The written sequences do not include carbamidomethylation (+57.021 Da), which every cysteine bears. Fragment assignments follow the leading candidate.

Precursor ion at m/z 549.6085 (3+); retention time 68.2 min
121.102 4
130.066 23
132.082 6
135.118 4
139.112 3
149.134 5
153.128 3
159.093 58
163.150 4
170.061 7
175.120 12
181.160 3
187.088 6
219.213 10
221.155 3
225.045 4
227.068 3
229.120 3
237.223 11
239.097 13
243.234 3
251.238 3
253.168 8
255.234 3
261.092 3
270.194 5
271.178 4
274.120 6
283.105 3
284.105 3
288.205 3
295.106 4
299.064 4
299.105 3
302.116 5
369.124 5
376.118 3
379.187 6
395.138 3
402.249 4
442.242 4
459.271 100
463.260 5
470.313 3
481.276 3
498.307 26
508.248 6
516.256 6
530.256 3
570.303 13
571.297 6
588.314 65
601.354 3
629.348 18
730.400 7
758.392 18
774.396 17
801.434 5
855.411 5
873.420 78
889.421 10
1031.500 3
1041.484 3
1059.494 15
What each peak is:
- imm(W), 159.093
- y1, 175.120
- int(VE), 229.120
- b2-NH3, 253.168
- int(EM), 261.092
- b2, 270.194
- y2-NH3, 271.178
- int(DW-CO), 274.120
- y2, 288.205
- int(DW), 302.116
- int(MED), 376.118
- y6-NH3++, 379.187
- y3, 402.249
- y4-NH3, 442.242
- y4, 459.271
- a4, 470.313
- b4-NH3, 481.276
- b4, 498.307
- b8++, 530.256
- y5-H2O, 570.303
- y5, 588.314
- a5, 601.354
- b5, 629.348
- a6, 730.400
- b6, 758.392
- y6, 774.396
- b7-H2O, 855.411
- b7, 873.420
- y7, 889.421
- a8, 1031.500
- b8-H2O, 1041.484
- b8, 1059.494
Best hit: LRVEMEDWEGNLR (secure)
Elemental formula: C70H111N21O23S | Monoisotopic mass: 1645.7882 Da | Explained intensity: 75% | From protein: Angiopoietin-related protein 7 (ANGPTL7, O43827) | Protein positions: 219-231 | Measured neutral mass: 1645.804 Da

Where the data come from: The sample material stems from Homo sapiens. The proteins were cleaved with trypsin. Precursor fragmentation: HCD.